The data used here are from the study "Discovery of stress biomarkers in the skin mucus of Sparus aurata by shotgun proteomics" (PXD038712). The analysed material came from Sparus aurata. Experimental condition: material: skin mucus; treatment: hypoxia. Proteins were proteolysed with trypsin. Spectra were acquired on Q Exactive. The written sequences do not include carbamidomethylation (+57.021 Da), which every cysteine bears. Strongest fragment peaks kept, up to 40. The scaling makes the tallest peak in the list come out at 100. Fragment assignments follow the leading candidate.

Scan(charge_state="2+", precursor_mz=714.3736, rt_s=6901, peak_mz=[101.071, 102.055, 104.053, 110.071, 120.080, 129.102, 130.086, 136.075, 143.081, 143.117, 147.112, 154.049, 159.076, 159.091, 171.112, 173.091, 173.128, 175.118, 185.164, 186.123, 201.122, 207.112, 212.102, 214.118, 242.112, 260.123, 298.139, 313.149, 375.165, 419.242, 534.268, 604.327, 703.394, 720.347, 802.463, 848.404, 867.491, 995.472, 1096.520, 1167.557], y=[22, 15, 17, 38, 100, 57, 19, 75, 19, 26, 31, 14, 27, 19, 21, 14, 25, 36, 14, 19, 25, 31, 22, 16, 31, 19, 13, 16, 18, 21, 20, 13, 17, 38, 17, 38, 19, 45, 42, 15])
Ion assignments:
mz,ion
147.112,y1+ +K
604.327,y6+
703.394,y7+ +V
802.463,y8+ +V
201.122,b2+ +VT
129.102,y1-H2O+
130.086,y1-NH3+
298.139,b3-H2O+
173.128,a2+
120.080,immonium F
136.075,immonium Y
ID: VTDYFVVAGLTDK
Match probability: 90%
Matched intensity: 36%; Measured neutral mass: 1426.733 Da
Looks chimeric with: TGTATFQWDIMR/2 at m/z 713.84, with b2+ 159.076, y1+ 175.118, b3+ 260.123, y3+ 419.242, y4+ 534.268, y5+ 720.347, y6+ 848.404, y7+ 995.472, y8+ 1096.520, y9+ 1167.557